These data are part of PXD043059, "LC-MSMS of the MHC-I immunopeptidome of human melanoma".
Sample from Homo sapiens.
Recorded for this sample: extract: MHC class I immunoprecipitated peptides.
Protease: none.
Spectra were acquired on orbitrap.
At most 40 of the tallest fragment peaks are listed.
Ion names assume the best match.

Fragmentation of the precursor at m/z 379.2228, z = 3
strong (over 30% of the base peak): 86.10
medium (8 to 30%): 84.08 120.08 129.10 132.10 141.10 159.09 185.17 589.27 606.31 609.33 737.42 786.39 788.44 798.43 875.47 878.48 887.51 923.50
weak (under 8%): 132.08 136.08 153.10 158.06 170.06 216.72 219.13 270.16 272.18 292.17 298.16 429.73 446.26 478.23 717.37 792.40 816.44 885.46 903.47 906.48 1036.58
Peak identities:
y_1+ +L	132.10
y_4+ +KDA	446.26
y_5+ +Y	609.33
y_6+ +K	737.42
y_7+ +W	923.50
y_8+ +I	1036.58
y_7-NH3+	906.48
a_2+	185.17
KY internal	292.17
YKDA internal	478.23
immonium K-NH3	84.08
immonium L/I	86.10
immonium Y	136.08
immonium W	159.09
Peptide call: VIWKYKDAL
Confidence: 99%
Formula: C56H86N12O13; Theoretical neutral mass: 1134.6437 Da; Mass error: +2.5 ppm; Intensity explained: 53%; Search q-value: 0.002; From protein: Dedicator of cytokinesis protein 10 (DOCK10, Q96BY6); Protein positions: 1038-1046; Organism: Homo sapiens; Observed mass: 1134.647 Da; Order taken from the database: K6-A8